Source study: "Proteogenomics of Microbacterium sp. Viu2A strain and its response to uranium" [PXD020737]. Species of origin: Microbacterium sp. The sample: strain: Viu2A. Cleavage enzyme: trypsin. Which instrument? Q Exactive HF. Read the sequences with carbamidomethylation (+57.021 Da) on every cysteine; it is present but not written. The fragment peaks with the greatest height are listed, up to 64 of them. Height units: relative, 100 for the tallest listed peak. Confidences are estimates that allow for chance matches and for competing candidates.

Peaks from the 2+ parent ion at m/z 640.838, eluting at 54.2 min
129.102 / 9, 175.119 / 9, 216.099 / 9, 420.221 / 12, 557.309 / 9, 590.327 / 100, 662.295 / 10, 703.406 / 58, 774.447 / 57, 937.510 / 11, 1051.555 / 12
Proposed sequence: GATNYAIGLSSAR (confidence 0.90)
PTMs: none; Molecular formula: C54H89N17O19; Theoretical neutral mass: 1279.6521 Da; Explained intensity: 91%; Backbone bonds with an ion: 7 of 12; Observed mass: 1279.661 Da
Ions assigned: 175.119 = y1; 216.099 = int(TN); 420.221 = y4; 590.327 = y6; 703.406 = y7; 774.447 = y8; 937.510 = y9; 1051.555 = y10